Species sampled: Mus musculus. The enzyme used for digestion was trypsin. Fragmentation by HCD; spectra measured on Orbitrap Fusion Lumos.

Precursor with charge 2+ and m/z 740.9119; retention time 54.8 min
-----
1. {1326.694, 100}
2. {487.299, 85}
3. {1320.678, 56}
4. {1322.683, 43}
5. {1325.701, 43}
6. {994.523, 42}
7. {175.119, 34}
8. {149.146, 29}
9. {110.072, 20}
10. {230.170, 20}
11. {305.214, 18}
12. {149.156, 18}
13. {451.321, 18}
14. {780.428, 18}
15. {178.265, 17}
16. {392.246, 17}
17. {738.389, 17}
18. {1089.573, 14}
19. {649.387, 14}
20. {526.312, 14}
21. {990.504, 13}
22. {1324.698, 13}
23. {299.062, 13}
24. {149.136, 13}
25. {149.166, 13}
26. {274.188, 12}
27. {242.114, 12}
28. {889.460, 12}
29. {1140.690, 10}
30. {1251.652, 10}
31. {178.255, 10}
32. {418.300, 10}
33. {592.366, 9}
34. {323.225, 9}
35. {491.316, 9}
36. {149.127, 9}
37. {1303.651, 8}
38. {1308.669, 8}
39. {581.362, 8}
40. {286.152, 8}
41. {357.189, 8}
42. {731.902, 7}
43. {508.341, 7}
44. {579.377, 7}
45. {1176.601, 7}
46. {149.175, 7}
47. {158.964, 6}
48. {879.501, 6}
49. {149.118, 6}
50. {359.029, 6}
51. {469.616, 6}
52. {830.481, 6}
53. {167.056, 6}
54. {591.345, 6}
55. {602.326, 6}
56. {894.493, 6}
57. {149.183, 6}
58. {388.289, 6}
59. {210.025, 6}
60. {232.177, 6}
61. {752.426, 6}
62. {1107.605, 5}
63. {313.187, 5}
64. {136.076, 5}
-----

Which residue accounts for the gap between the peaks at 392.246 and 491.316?
The step is 99.070; valine (V) has residue mass 99.068 and matches it.

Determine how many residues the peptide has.
11 residues long.

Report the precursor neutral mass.
It is 1479.809 Da, since (m/z − 1.00728) × 2 gives that value.

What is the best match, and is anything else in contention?
[TMTpro]-SVTGMVDLAQR
Estimated confidence: 99%

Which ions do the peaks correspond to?
* 487.299 = y4
* 994.523 = b7
* 175.119 = y1
* 305.214 = whole tag
* 780.428 = b5
* 392.246 = b1
* 1089.573 = y10
* 649.387 = b4
* 990.504 = y9
* 889.460 = y8
* 592.366 = b3
* 491.316 = b2
* 286.152 = y2-NH3
* 357.189 = y3-NH3
* 731.902 = p-H2O++
* 879.501 = b6
* 602.326 = y5
* 752.426 = a5
* 1107.605 = b8
* 313.187 = internal LAQ

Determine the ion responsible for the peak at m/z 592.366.
The peak at m/z 592.366 is the ion b3, which here means the first 3 residues (SVT), charge 1+.

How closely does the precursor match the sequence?
The mass error is +3.5 ppm, as the calculated m/z is 740.9093.

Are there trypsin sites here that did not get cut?
The peptide contains none.